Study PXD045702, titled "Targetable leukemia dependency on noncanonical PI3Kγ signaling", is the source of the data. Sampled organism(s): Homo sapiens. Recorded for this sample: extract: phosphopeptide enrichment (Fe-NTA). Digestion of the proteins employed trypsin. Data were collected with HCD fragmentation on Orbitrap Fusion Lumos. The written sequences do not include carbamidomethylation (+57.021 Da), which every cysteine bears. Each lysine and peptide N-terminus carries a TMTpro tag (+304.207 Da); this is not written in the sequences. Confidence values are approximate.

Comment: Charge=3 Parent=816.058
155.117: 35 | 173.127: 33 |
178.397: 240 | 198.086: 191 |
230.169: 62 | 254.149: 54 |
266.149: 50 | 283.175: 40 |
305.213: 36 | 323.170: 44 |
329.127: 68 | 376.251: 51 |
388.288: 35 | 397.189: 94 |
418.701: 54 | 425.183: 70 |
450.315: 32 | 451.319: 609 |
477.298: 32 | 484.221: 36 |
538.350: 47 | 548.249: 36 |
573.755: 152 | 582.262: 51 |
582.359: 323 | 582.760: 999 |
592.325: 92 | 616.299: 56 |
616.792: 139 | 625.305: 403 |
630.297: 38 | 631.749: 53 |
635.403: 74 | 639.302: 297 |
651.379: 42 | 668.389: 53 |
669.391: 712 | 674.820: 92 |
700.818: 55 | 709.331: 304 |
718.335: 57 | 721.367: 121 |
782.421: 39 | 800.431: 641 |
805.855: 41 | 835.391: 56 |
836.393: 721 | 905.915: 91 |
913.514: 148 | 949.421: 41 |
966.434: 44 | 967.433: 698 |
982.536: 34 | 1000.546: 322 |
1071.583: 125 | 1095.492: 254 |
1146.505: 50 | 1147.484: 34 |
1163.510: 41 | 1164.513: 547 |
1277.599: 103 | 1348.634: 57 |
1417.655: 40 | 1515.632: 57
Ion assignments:
y1	451.319
y2	582.359
y3	669.391
y4	800.431
y5	913.514
y6	1000.546
y7	1071.583
b1	376.251
b2	477.298
b3	592.325
b4	721.367
b5	836.393
b6	967.433
b7	1095.492
y3-H2O	651.379
y4-H2O	782.421
y6-H2O	982.536
b6-H2O	949.421
b8-H3PO4	1164.513
b9-H3PO4	1277.599
b10-H3PO4	1348.634
b11-H2O	1515.632
intact tag	305.213
Best hit: ATDEDMQS(+79.97)LASLMSMK
P(correct): 99%
PTMs: phosphorylation on S8
Matched intensity: 57%
Bond coverage: 14 of 15
Source protein: EH domain-binding protein 1 (EHBP1, Q8NDI1)
Residues: 164-179
Taxon: Homo sapiens
Precursor neutral mass: 2445.152 Da
Order not shown by the fragments: S8-L9